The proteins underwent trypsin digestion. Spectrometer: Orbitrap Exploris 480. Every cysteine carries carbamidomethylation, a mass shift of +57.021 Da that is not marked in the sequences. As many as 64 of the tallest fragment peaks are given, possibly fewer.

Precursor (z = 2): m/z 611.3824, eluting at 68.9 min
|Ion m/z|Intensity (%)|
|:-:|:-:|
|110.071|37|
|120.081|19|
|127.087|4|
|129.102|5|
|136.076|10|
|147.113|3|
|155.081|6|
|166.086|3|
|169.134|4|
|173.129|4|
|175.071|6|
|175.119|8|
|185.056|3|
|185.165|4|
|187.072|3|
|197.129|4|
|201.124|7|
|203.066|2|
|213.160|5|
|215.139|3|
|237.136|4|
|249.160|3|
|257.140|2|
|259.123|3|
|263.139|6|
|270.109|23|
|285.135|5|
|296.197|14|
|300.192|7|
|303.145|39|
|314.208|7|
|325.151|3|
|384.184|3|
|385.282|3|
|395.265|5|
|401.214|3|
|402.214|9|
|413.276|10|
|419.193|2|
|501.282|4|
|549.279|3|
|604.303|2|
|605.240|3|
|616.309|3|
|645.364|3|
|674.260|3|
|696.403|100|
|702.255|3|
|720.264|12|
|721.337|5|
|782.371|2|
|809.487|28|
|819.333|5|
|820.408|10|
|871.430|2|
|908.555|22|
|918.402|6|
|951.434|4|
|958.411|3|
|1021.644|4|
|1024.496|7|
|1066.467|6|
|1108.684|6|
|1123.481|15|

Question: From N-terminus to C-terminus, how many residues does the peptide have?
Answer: Peptide length = 11 residues.

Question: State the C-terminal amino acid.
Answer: Residue: arginine (R).

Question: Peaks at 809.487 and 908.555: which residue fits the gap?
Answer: The residue matching the gap of 99.068 is valine (V), residue mass 99.068.

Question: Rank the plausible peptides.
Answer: ISIVLPVVPER
Confidence: 0.99

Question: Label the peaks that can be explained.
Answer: {"169.134": "int(PV-CO)", "173.129": "a2", "175.119": "y1", "185.165": "int(IV-CO)", "197.129": "int(PV)", "201.124": "b2", "213.160": "int(IV)", "296.197": "b3-H2O", "300.192": "int(SIV)", "314.208": "b3", "384.184": "y3-NH3", "385.282": "a4", "395.265": "b4-H2O", "401.214": "y3", "413.276": "b4", "696.403": "y6", "809.487": "y7", "908.555": "y8", "1021.644": "y9"}

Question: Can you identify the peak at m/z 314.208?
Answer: Ion: b3. m/z: 314.208. Corresponds to the first 3 residues (ISI), charge 1+.

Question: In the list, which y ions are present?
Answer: y1, y3, y6, y7, y8 and y9.

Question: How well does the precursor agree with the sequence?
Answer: theoretical_mz=611.3819; error=+0.8 ppm.

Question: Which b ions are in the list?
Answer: b2, b3 and b4.